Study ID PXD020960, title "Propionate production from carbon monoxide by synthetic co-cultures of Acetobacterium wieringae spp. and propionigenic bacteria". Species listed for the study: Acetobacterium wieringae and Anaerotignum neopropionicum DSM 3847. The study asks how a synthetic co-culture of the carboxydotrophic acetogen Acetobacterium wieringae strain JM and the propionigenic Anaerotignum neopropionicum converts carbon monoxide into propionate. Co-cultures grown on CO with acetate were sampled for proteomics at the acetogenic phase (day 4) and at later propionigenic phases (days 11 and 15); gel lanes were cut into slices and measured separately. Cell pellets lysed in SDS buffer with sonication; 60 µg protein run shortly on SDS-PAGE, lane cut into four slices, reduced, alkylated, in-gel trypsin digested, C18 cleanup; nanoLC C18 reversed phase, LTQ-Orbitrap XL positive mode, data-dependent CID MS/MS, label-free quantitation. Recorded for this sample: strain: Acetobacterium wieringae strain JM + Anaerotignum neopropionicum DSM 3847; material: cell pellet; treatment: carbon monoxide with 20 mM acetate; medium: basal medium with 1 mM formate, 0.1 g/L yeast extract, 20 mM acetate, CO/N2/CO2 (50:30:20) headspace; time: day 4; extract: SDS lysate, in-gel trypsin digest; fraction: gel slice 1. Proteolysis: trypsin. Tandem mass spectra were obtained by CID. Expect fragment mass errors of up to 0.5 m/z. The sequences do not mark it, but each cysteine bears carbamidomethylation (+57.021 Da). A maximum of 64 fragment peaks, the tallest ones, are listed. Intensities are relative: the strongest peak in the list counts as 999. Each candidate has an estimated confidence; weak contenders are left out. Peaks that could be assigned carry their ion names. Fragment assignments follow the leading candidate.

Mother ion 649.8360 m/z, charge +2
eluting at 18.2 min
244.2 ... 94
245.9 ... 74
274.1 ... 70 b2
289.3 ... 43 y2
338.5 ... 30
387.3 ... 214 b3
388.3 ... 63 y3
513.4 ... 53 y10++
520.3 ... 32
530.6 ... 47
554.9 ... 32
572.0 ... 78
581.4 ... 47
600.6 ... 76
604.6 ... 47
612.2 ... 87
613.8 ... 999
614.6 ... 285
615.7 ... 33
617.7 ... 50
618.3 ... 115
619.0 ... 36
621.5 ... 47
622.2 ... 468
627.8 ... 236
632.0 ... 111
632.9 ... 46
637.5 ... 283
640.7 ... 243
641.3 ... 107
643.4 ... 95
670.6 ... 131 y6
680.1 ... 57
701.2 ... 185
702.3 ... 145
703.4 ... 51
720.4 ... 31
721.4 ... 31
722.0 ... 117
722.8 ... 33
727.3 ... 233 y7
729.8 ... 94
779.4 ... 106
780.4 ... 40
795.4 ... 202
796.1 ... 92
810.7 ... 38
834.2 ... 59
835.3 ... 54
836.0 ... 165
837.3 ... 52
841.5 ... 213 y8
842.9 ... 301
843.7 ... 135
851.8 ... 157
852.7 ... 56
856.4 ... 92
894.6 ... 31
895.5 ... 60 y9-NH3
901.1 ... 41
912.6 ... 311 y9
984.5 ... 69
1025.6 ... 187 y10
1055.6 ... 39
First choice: CLIANGPGQVNR
Posterior probability: 99%
Modified residues: only the fixed ones
Elemental formula: C53H91N19O17S
Calculated mass: 1297.6561 Da
Species: Acetobacterium wieringae
Order taken from the database: C1-L2, P7-Q9, N11-R12